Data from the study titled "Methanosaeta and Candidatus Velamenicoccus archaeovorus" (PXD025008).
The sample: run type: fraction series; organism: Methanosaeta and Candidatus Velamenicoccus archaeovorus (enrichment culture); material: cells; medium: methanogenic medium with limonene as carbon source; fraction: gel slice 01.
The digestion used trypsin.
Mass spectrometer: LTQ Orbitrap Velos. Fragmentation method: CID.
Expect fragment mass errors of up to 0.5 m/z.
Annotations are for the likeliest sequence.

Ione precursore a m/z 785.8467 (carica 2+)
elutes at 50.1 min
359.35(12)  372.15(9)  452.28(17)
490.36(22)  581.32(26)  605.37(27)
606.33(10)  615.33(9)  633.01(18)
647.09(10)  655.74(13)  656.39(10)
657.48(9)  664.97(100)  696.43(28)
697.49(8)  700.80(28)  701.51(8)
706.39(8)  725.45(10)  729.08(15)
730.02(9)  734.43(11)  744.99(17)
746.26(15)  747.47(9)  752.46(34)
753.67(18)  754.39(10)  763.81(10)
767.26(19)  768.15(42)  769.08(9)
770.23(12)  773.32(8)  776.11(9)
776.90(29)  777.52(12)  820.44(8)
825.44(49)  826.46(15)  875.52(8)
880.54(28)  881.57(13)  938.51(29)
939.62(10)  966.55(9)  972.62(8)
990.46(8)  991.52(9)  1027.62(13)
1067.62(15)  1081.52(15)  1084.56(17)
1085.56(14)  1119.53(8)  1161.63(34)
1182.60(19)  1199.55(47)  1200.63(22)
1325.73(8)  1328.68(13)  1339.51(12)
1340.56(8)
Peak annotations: 359.35 is y3, 372.15 is b3, 490.36 is y4, 605.37 is y5, 606.33 is y5 iso1, 664.97 is y11++, 734.43 is y6-H2O, 752.46 is y6, 776.90 is p-H2O++, 880.54 is y7, 881.57 is y7 iso1, 938.51 is a8, 966.55 is b8, 1027.62 is y8, 1081.52 is b9, 1084.56 is y9, 1085.56 is y9 iso1, 1182.60 is y10-NH3, 1199.55 is y10, 1200.63 is y10 iso1, 1325.73 is b11, 1328.68 is y11
Rank 1: LEEN(deam)GM(ox)QFDMLAR (confidence 95%)
Molecular formula: C65H103N17O24S2
Calculated mass: 1569.6803 Da
Share of listed intensity explained: 45%
Bonds covered: 10 of 12
Precursor neutral mass: 1569.679 Da
Stretches of unproven order: L1-E2, A12-R13